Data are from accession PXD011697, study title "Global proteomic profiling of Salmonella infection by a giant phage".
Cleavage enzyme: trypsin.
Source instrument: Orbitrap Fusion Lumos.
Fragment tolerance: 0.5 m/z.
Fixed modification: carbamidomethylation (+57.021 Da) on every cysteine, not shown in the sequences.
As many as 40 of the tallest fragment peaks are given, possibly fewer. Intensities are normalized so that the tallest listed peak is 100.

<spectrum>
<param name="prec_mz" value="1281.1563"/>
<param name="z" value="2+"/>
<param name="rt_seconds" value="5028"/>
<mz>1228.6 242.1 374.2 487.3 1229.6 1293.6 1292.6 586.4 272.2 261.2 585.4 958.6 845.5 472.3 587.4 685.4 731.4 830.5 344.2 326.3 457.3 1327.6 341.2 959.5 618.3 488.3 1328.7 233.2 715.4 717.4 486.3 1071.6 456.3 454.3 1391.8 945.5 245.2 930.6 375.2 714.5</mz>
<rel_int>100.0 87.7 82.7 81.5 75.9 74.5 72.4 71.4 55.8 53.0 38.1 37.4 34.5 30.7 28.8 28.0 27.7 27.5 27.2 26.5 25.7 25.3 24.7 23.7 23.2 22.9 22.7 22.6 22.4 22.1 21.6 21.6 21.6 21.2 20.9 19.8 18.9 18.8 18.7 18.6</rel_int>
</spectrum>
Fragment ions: 272.2: y(2)+ +PR, 717.4: y(7)+, 945.5: y(11)+, 1292.6: y(14)+ +PSY, 1391.8: y(15)+ +V, 242.1: b(2)+ +IQ, 341.2: b(3)+ +V, 456.3: b(4)+ +D, 585.4: b(5)+ +E, 845.5: b(7)+ +PY, 958.6: b(8)+ +I, 1071.6: b(9)+ +L, 930.6: a(8)+, 959.5: b(8)+ isotope
Best match: IQVDEPYILVVPSYGGGGM[Oxidation]AGAVPR
Assignment confidence: 0.99
Monoisotopic mass: 2560.2996 Da
Precursor error: -0.6 ppm
Bond coverage: 12 of 24
Neutral mass: 2560.298 Da
Order not fixed by the main ion series: I1-Q2, P6-Y7, P12-Y14, M19-V23, P24-R25